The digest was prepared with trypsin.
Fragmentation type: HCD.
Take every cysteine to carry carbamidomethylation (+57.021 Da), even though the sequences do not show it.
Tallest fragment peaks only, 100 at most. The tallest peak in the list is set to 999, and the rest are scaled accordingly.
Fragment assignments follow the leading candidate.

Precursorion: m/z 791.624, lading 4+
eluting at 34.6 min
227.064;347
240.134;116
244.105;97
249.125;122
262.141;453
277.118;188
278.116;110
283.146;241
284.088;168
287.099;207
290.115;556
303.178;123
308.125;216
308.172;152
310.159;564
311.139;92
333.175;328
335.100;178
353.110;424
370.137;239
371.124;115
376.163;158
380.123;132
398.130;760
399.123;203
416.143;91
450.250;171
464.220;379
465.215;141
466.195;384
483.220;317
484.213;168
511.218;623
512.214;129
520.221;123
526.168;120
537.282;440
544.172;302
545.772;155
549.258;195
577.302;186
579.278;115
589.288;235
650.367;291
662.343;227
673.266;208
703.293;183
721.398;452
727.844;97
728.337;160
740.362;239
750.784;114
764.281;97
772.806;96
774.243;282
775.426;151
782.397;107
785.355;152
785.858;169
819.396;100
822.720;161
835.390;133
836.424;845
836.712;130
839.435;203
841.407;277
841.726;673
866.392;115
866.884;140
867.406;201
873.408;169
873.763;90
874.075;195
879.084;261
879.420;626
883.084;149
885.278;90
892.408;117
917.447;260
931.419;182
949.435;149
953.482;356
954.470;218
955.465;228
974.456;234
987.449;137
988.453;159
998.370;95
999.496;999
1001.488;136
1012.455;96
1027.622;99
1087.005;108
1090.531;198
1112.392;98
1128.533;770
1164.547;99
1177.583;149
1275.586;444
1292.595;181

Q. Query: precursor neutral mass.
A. Mass (neutral) 3162.467 Da, computed as (m/z − 1.00728) × 4.

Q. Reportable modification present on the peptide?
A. Yes, the peptide has biotinylation on K9.

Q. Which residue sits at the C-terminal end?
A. Lysine, K.

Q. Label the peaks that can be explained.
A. y2 +DK = 262.14, y3 +A = 333.18, y4 +M = 464.22, y5 +I = 577.30, y6 +Y = 740.36, y7 +V = 839.44, y8 +N = 953.48, y9 +H = 1090.53, y9++ = 545.77, y10 +S = 1177.58, y10++ = 589.29, y12++ +YN = 727.84, y14++ +YN = 866.39, y16++ +LE = 987.45, y17++ +K[+226.0776] = 1164.55, y19+++ +GH = 841.41, y20+++ +L = 879.08, b4 = 416.14, b2-H2O = 227.06, b3-H2O = 284.09, b4-H2O = 398.13, b5-H2O = 511.22, internal-DGN = 287.10, internal-LGH = 308.17, internal-GHK[+226.0776] = 549.26, internal-LGHK[+226.0776] = 662.34, y20+++ iso1 = 879.42

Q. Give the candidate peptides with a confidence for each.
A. EDGNILGHK[+226.0776]LEYNYNSHNVYIMADK 0.90

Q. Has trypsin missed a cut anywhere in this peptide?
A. None.